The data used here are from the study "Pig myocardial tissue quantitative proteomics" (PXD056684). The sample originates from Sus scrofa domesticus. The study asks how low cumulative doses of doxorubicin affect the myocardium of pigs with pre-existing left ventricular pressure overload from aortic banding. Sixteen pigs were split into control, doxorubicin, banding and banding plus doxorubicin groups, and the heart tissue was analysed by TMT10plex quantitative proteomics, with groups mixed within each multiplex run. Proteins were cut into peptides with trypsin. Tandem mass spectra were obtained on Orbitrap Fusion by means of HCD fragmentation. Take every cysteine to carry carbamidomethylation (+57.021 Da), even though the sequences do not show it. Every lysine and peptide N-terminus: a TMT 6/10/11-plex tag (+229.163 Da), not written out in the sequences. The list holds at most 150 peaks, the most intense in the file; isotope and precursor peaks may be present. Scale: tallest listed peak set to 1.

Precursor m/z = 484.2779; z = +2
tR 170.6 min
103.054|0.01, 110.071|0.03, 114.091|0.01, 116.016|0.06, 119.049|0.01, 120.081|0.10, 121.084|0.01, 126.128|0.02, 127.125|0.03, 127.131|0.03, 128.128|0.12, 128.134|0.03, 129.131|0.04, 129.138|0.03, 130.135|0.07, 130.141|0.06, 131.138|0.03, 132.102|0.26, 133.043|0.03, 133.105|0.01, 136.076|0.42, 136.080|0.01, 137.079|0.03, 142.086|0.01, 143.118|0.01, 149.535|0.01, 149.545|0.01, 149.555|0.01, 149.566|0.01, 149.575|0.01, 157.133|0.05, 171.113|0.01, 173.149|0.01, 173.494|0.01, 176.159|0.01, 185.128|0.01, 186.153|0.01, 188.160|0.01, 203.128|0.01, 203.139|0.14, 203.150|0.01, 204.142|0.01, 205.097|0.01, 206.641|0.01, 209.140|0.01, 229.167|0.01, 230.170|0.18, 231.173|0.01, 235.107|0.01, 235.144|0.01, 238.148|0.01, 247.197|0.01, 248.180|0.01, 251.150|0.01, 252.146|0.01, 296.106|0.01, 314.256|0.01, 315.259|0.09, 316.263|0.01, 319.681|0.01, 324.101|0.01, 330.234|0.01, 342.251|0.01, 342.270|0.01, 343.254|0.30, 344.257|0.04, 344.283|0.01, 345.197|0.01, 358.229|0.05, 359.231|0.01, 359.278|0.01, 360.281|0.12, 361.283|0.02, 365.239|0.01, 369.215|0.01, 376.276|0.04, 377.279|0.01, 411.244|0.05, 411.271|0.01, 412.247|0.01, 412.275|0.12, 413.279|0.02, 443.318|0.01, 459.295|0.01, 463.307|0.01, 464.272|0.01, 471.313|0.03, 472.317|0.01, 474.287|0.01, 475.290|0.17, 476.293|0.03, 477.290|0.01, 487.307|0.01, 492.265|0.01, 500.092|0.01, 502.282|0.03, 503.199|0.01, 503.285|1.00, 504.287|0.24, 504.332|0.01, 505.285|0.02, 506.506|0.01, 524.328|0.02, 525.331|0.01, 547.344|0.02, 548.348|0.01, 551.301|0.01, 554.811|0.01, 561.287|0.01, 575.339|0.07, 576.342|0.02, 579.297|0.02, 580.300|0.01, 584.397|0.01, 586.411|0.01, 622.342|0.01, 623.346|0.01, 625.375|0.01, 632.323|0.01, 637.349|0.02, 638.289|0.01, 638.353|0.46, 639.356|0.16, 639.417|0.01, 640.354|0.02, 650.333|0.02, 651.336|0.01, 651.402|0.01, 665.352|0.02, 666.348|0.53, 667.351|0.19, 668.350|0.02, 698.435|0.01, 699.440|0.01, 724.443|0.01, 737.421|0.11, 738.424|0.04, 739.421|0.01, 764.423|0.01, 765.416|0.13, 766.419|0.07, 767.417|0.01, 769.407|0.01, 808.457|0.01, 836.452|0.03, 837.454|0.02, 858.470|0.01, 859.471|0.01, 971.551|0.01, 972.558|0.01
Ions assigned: b1 = 343.25 | y1 = 132.10 | whole tag = 230.17 | y2 = 203.14 | b5 = 765.42 | reporter ion = 128.13 | a5 = 737.42 | Imm-F = 120.08 | a1 = 315.26 | reporter ion = 130.14 | b5 isotope = 766.42 | reporter ion = 130.14 | reporter ion = 129.13 | a5 isotope = 738.42 | b1 isotope = 344.26 | reporter ion = 127.13 | b6 = 836.45 | reporter ion = 129.14 | reporter ion = 128.13 | reporter ion = 131.14 | reporter ion = 127.13 | reporter ion = 126.13 | b3 = 547.34 | b6 isotope = 837.45 | y1 isotope = 133.11 | y2 isotope = 204.14 | whole tag isotope = 231.17 | a1 isotope = 316.26 | Imm-F isotope = 121.08 | a6 = 808.46 | b5 2nd isotope = 767.42 | b3 isotope = 548.35 | y2-H2O = 185.13 | y1-H2O = 114.09 | a5 2nd isotope = 739.42
Rank 1: LFGM(ox)AAL
Assignment confidence: secure
Other candidates: none
Chemical formula: C42[13C]4H75N8[15N]O11S; Monoisotopic mass: 966.5411 Da; Precursor error: +0.1 ppm; Matched intensity: 31%; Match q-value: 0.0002; Stretches of unproven order: F2-G3, M4-A5